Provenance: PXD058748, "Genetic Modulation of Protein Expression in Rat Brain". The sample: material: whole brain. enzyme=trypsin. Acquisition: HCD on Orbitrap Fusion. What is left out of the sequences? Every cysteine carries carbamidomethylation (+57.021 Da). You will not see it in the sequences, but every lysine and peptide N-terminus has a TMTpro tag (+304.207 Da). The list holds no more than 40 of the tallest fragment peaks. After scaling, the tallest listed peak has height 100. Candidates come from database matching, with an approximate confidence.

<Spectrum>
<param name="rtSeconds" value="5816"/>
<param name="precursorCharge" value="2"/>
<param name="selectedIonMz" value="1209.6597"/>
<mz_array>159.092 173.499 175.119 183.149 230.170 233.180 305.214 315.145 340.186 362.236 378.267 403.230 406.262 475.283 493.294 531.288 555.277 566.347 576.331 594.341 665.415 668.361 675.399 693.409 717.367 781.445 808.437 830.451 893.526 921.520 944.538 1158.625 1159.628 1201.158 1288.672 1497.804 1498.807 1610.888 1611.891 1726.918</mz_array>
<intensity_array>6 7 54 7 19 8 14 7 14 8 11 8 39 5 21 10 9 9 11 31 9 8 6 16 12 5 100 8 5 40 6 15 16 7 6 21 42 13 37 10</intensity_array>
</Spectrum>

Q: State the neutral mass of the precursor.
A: Neutral mass: 2417.305 Da; formula: (m/z − 1.00728) × 2.

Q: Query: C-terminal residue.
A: R, arginine.

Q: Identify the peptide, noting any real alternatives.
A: {"TSTVDLPIESQLLWQLDR": 0.99}

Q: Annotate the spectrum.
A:
immonium W 159.092
y1 175.119
cleaved tag 305.214
internal-WQ 315.145
internal-PIE 340.186
a1 378.267
y3 403.230
b1 406.262
b2-H2O 475.283
b2 493.294
y4 531.288
internal-PIESQ 555.277
a3 566.347
b3-H2O 576.331
b3 594.341
a4 665.415
internal-PIESQL 668.361
b4-H2O 675.399
b4 693.409
y5 717.367
b5 808.437
y6 830.451
a6 893.526
b6 921.520
y9 1158.625
y9 M+1 1159.628
prec-NH3^2+ 1201.158
y12 1497.804
y13 1610.888

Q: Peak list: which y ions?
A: y1, y3, y4, y5, y6, y9, y12 and y13.

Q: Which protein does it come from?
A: Heat shock 70 kDa protein 4 (Hspa4, O88600), residues 574 to 591.

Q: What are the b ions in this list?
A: b1, b2, b3, b4, b5 and b6.

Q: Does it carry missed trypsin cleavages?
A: Missed sites: 0.